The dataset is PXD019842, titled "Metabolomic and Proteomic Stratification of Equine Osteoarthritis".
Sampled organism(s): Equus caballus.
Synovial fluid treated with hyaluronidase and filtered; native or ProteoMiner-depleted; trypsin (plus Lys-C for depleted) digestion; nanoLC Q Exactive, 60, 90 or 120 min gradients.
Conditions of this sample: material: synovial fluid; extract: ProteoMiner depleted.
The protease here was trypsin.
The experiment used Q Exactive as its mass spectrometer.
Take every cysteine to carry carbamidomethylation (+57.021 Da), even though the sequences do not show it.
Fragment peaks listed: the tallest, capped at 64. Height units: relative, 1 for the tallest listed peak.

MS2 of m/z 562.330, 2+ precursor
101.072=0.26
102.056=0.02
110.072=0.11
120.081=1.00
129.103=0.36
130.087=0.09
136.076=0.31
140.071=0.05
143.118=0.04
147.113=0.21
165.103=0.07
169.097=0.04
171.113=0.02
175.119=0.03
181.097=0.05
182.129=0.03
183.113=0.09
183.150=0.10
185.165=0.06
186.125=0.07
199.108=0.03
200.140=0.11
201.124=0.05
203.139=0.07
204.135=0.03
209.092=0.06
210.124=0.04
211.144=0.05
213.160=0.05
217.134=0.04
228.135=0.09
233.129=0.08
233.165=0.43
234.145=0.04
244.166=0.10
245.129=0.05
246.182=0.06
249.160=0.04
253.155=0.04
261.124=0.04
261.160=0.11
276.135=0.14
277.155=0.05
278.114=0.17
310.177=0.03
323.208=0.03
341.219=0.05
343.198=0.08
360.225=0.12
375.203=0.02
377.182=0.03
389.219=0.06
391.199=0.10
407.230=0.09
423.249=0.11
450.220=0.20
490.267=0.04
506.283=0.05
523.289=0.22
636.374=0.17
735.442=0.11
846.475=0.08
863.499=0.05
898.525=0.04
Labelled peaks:
m/z 147.113: y1 +K
m/z 246.182: y2 +V
m/z 360.225: y3 +N
m/z 523.289: y4 +Y
m/z 636.374: y5 +I
m/z 735.442: y6 +V
m/z 863.499: y7 +Q
m/z 261.160: b2 +LF
m/z 389.219: b3 +Q
m/z 129.103: y1-H2O
m/z 130.087: y1-NH3
m/z 343.198: y3-NH3
m/z 310.177: y5-NH3^2
m/z 846.475: y7-NH3
m/z 233.165: a2
m/z 185.165: int(VI-CO)
m/z 200.140: int(QV-CO)
m/z 213.160: int(VI)
m/z 228.135: int(QV)
m/z 249.160: int(IY-CO)
m/z 276.135: int(FQ)
m/z 277.155: int(IY)
m/z 278.114: int(YN)
m/z 341.219: int(QVI)
m/z 375.203: int(FQV)
m/z 377.182: int(YNV)
m/z 391.199: int(IYN)
m/z 490.267: int(VIYN)
m/z 101.072: Q immonium
m/z 120.081: F immonium
m/z 136.076: Y immonium
Likeliest peptide: LFQVIYNVK
Match probability: 0.99
Molecular formula: C55H86N12O13
Monoisotopic mass: 1122.6437 Da
Cleavages seen: 7 of 8
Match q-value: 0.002
Protein: DAB adaptor protein 2 (DAB2, A0A9L0RRQ4)
Measured neutral mass: 1122.645 Da
Termini: one end was not made by the enzyme
Stretches of unproven order: L1-F2